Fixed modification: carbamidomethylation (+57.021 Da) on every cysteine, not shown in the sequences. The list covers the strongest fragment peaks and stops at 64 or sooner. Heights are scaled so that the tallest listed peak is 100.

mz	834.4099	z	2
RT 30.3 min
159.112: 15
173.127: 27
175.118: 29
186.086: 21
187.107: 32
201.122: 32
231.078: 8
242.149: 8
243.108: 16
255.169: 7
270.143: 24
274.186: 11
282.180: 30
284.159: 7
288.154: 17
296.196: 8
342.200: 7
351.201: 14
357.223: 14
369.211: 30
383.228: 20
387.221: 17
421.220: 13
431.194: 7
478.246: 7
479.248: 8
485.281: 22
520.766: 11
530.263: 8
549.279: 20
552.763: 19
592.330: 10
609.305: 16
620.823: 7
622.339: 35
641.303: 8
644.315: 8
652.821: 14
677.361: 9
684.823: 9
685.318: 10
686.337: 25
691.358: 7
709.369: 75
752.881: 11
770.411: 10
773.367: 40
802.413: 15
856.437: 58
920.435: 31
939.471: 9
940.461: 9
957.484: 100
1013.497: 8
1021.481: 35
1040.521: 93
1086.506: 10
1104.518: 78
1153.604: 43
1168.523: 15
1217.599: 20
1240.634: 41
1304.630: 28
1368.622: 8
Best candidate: VSLSLM[Oxidation]TFSHQM[Oxidation]VR (confidence 99%)
Molecular formula: C71H118N20O22S2
Monoisotopic mass: 1666.8171 Da
Cleavages seen: 12 of 13
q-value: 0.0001
Precursor neutral mass: 1666.805 Da
Residues the ladder does not order: V1-S2
Marked peaks: 159.112 a2 | 175.118 y1 | 187.107 b2 | 270.143 int SLS-H2O | 274.186 y2 | 282.180 b3-H2O | 288.154 int SLS | 357.223 y3-CH4SO | 369.211 b4-H2O | 387.221 b4 | 421.220 y3 | 485.281 y4-CH4SO | 549.279 y4 | 609.305 y10-CH4SO^2+ | 622.339 y5-CH4SO | 641.303 y10^2+ | 652.821 y11-CH4SO^2+ | 684.823 y11^2+ | 685.318 y11^2+ 13C | 686.337 y5 | 709.369 y6-CH4SO | 773.367 y6 | 802.413 precursor-CH4SO^2+ | 856.437 y7-CH4SO | 920.435 y7 | 957.484 y8-CH4SO | 1021.481 y8 | 1104.518 y9-CH4SO | 1168.523 y9 | 1217.599 y10-CH4SO | 1304.630 y11-CH4SO | 1368.622 y11

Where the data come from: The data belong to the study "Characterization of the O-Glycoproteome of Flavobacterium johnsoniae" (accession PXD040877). Sample origin: Flavobacterium johnsoniae UW101. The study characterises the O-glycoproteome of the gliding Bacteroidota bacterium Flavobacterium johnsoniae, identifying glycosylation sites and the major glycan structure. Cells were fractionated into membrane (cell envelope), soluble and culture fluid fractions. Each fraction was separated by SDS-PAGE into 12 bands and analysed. Sample conditions: strain: UW101; material: soluble fraction; extract: SDS-PAGE gel bands, trypsin digest. Enzyme: trypsin. The measurements were made on Orbitrap Fusion Lumos.